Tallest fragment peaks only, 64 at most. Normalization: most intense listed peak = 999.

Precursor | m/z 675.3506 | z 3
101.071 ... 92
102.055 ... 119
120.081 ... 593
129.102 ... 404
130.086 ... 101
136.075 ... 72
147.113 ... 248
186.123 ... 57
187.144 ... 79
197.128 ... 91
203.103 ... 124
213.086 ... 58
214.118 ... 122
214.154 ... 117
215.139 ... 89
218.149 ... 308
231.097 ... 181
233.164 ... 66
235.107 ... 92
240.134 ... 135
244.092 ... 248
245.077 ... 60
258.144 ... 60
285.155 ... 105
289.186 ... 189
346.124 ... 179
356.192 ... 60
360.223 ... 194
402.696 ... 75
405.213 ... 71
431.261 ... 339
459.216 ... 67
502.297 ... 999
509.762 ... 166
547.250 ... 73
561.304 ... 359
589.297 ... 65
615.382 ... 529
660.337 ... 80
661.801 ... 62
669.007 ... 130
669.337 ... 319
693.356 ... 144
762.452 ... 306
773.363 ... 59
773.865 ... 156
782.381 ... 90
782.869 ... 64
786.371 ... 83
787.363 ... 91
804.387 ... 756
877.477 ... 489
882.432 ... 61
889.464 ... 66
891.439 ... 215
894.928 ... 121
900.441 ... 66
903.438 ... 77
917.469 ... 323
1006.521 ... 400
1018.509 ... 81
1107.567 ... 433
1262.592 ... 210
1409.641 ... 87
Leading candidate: KEFGVDQITEDFIAAAAAK, very strong
Mods: none | Chemical formula: C91H142N22O30 | Precursor error: +1.9 ppm | Explained intensity: 80% | Measured neutral mass: 2023.030 Da
Assignments:
101.071 ... 92 [immonium Q]
102.055 ... 119 [immonium E]
120.081 ... 593 [immonium F]
129.102 ... 404 [y1-H2O]
130.086 ... 101 [y1-NH3]
136.075 ... 72 [n/a]
147.113 ... 248 [y1]
186.123 ... 57 [n/a]
187.144 ... 79 [int. IT-CO]
197.128 ... 91 [int. IT-H2O]
203.103 ... 124 [int. TE-CO]
213.086 ... 58 [int. TE-H2O]
214.118 ... 122 [int. AAA]
214.154 ... 117 [n/a]
215.139 ... 89 [int. IT]
218.149 ... 308 [y2]
231.097 ... 181 [int. TE]
233.164 ... 66 [n/a]
235.107 ... 92 [n/a]
240.134 ... 135 [b2-H2O]
244.092 ... 248 [int. DQ]
245.077 ... 60 [int. ED]
258.144 ... 60 [b2]
285.155 ... 105 [int. AAAA]
289.186 ... 189 [y3]
346.124 ... 179 [int. TED]
356.192 ... 60 [n/a]
360.223 ... 194 [y4]
402.696 ... 75 [b7++]
405.213 ... 71 [b3]
431.261 ... 339 [y5]
459.216 ... 67 [n/a]
502.297 ... 999 [y6]
509.762 ... 166 [b9++]
547.250 ... 73 [n/a]
561.304 ... 359 [b5]
589.297 ... 65 [n/a]
615.382 ... 529 [y7]
660.337 ... 80 [n/a]
661.801 ... 62 [n/a]
669.007 ... 130 [n/a]
669.337 ... 319 [n/a]
693.356 ... 144 [n/a]
762.452 ... 306 [y8]
773.363 ... 59 [n/a]
773.865 ... 156 [n/a]
782.381 ... 90 [n/a]
782.869 ... 64 [n/a]
786.371 ... 83 [b7-H2O]
787.363 ... 91 [b7-NH3]
804.387 ... 756 [b7]
877.477 ... 489 [y9]
882.432 ... 61 [n/a]
889.464 ... 66 [n/a]
891.439 ... 215 [n/a]
894.928 ... 121 [n/a]
900.441 ... 66 [b8-NH3]
903.438 ... 77 [n/a]
917.469 ... 323 [b8]
1006.521 ... 400 [y10]
1018.509 ... 81 [b9]
1107.567 ... 433 [y11]
1262.592 ... 210 [b11]
1409.641 ... 87 [n/a]

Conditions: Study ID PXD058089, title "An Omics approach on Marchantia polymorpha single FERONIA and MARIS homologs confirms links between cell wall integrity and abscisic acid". The sample comes from Marchantia polymorpha. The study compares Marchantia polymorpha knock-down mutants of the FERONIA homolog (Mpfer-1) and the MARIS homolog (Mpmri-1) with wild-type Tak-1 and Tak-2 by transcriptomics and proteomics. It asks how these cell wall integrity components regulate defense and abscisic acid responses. Conditions of this sample: run type: fraction series; material: thallus with rhizoids; pooled conditions: Tak-1, Tak-2, Mpfer-1, Mpmri-1; extract: strong cation exchange fractionation; fraction: SCX fraction 8. Digest: trypsin. The spectra come from Q Exactive Plus, and fragmentation was by HCD.